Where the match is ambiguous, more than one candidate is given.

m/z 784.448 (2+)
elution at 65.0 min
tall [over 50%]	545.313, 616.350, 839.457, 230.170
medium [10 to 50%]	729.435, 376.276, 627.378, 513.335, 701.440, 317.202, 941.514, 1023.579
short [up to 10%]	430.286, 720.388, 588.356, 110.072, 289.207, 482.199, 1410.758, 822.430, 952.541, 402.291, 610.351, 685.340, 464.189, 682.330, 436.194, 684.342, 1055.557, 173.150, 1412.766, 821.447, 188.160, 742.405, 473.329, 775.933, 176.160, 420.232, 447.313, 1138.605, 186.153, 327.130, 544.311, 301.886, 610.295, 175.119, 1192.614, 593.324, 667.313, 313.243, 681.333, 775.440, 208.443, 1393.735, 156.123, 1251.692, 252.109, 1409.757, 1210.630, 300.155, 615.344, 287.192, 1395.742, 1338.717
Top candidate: (+229.16)-SLDAIPDNHK(+229.16)
Confidence in the match: almost certain
Modified residues: a TMT 6/10/11-plex tag on the N-terminus and a TMT 6/10/11-plex tag on K10
Monoisotopic mass: 1566.8772 Da
Bonds covered: 9 of 9
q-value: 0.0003
Source protein: F-actin-capping protein subunit beta (Capzb, P47757)
Protein positions: 245-254
Residues whose order the peaks leave open: none
Peaks accounted for: 545.313 (b3) | 616.350 (b4) | 839.457 (y5) | 230.170 (tag ion) | 729.435 (b5) | 376.276 (y1) | 627.378 (y3) | 513.335 (y2) | 701.440 (a5) | 317.202 (b1) | 941.514 (b7) | 1023.579 (y7) | 430.286 (b2) | 588.356 (a4) | 110.072 (imm. H) | 289.207 (a1) | 822.430 (y5-NH3) | 952.541 (y6) | 402.291 (a2) | 610.351 (y3-NH3) | 464.189 (internal-PDNH) | 1055.557 (b8) | 821.447 (y5-H2O) | 742.405 (y4) | 775.933 (precursor-NH3(2+)) | 420.232 (y5(2+)) | 1138.605 (y8) | 327.130 (internal-PDN) | 1192.614 (b9) | 775.440 (precursor-H2O(2+)) | 1251.692 (y9) | 252.109 (internal-NH) | 300.155 (internal-LDA)

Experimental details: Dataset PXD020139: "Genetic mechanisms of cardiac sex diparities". Taxon: Mus musculus. Conditions of this sample: material: heart; mixed conditions: sexes and strains or genotypes in one TMT set; fraction: 3. Digestion: trypsin. Which instrument and fragmentation? Q Exactive HF and HCD.